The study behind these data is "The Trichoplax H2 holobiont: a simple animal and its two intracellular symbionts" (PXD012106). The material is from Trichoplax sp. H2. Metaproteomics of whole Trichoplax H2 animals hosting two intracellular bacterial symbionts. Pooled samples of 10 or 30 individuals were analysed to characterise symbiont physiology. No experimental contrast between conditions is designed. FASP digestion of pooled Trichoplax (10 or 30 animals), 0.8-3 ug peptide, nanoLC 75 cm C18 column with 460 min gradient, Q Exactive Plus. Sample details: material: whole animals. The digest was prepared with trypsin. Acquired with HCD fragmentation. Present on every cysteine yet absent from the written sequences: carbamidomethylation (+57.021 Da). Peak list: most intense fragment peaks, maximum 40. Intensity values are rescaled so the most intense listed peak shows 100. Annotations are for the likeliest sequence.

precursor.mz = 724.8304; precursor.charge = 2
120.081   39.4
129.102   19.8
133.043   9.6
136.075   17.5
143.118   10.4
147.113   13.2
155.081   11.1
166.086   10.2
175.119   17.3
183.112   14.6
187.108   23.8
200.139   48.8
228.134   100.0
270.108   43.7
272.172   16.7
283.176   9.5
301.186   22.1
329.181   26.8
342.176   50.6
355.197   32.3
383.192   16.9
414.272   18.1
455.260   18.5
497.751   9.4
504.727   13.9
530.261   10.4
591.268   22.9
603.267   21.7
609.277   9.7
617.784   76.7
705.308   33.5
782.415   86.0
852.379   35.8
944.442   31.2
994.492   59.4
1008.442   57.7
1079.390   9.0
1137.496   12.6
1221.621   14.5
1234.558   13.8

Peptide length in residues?
13 residues long.

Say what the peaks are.
175.119 is y1; 591.268 is y5; 705.308 is y6; 852.379 is y7; 1137.496 is y10; 1234.558 is y11; 617.784 is y11(2+); 609.277 is y11-17(2+); 187.108 is a2; 270.108 is int PGD; 383.192 is int PGDI; 530.261 is int PGDIF; 120.081 is Imm-F; 133.043 is Imm-C(cam)

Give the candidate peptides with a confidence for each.
#1 DVPGDIFNGACQR 99%
Probably mixed in: NLNLPDPGLNEPR [z=2] - 228.134 is b2; 272.172 is y2; 342.176 is b3; 455.260 is b4; 782.415 is y7; 994.492 is y9; 1221.621 is y11